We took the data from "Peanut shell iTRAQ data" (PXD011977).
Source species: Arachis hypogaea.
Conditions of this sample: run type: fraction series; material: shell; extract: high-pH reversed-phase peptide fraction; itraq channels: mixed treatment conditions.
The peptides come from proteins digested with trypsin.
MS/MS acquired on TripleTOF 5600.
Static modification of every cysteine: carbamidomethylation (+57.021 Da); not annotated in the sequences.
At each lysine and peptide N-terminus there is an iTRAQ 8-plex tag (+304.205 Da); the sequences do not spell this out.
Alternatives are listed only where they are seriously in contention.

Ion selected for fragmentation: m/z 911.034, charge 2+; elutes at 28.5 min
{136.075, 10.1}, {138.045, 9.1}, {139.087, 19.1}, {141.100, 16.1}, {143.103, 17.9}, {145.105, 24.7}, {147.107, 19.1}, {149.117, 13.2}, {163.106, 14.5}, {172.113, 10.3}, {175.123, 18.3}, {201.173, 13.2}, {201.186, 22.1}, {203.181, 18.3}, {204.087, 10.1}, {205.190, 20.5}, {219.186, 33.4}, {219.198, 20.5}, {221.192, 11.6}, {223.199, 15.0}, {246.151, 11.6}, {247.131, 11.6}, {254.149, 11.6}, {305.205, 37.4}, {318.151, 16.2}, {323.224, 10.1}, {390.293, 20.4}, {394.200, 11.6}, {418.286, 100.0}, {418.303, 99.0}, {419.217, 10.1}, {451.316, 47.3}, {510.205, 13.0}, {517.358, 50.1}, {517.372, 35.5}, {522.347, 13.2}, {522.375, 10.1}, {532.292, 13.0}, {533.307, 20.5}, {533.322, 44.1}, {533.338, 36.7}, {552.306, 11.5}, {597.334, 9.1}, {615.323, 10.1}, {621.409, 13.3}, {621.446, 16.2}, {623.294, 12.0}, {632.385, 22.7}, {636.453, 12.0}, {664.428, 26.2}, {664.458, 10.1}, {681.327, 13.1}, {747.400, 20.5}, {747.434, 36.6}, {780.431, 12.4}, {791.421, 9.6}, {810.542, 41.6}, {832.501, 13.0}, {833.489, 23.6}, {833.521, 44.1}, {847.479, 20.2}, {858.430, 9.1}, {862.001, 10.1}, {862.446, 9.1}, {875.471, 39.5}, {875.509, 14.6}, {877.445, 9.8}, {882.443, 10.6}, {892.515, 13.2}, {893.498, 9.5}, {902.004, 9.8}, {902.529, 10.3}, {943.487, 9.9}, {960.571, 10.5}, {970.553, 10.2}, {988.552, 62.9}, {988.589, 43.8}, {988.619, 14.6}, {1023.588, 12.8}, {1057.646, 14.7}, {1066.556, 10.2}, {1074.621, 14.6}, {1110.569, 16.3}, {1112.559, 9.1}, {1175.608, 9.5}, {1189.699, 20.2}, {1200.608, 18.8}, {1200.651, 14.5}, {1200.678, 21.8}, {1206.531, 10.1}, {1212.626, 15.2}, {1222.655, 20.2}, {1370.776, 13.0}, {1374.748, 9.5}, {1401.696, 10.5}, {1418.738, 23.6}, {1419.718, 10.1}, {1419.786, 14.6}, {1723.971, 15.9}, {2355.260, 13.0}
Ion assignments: 418.303 [b1], 988.552 [b6], 451.316 [y1], 533.322 [b2], 875.471 [b5], 747.434 [b4], 833.489 [y5], 632.385 [b3], 390.293 [a1], 847.479 [a5], 1074.621 [y7], 1200.651 [b8], 621.409 [y3], 522.347 [y2], 902.529 [precursor-NH3^2], 970.553 [b6-H2O], 858.430 [b5-NH3]
Putative peptide: LDVDQLPDVAK
Chance of being right: 0.99
Mods: only the fixed ones
Formula: C67[13C]14H137N19[15N]2O25
Bonds covered: 9 of 10
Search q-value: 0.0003
Protein match: Thioredoxin domain-containing protein (Ahy_B04g073353, A0A444ZQC8)
Location: 85-95
Species: Arachis hypogaea